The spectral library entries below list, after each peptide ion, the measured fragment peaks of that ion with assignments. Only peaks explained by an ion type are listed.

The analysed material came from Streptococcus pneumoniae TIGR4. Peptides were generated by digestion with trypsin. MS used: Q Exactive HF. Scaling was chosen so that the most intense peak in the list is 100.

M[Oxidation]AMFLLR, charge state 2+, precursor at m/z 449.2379
-----
    86.096	26 "immonium L/I"
    104.053	29 "immonium M"
    120.080	13 "immonium F"
    155.081	13 "b2-CH4SO"
    158.092	13 "y1-NH3"
    175.119	80 "y1"
    191.085	100 "a2"
    219.081	40 "b2"
    271.176	22 "y2-NH3"
    288.205	45 "y2"
    401.288	50 "y3"
    548.354	72 "y4"
    679.409	42 "y5"
-----
Match confidence: 0.99

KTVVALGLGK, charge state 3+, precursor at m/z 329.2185
-----
    72.081	23 "immonium V"
    84.081	98 "immonium K-NH3"
    86.097	100 "immonium L/I"
    101.107	9 "a1"
    129.102	44 "y1-H2O"
    130.086	12 "y1-NH3"
    143.117	20 "internal-VA-CO"
    147.113	19 "y1"
    171.113	8 "internal-VA"
    186.125	21 "y2-H2O"
    204.134	84 "y2"
    230.154	5 "b2"
    311.207	9 "b3-H2O"
    317.217	13 "y3"
    356.231	6 "y4-H2O"
    374.240	56 "y4"
    428.283	15 "b4"
    471.330	8 "a5"
    487.326	6 "y5"
    499.320	19 "b5"
-----
Match confidence: 0.99

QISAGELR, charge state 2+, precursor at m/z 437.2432
-----
    84.045	21 "immonium E-H2O"
    86.097	32 "immonium L/I"
    101.072	10 "a1"
    129.066	48 "internal-AG"
    131.082	48 "internal-SA-CO"
    141.067	5 "internal-SA-H2O"
    158.094	11 "y1-NH3"
    159.076	20 "internal-SA"
    175.119	48 "y1"
    187.072	10 "internal-GE"
    214.155	94 "a2"
    216.100	7 "internal-SAG"
    224.138	31 "b2-H2O"
    225.122	17 "b2-NH3"
    242.149	5 "b2"
    271.176	21 "y2-NH3"
    288.203	100 "y2"
    311.173	10 "b3-H2O"
    312.154	24 "b3-NH3"
    345.141	8 "internal-SAGE"
    417.245	7 "y3"
    428.238	25 "parent-H2O^2"
    439.229	6 "b5-H2O"
    457.242	7 "b5"
    474.267	83 "y4"
    545.303	27 "y5"
    568.270	4 "b6-H2O"
-----
Match confidence: 0.99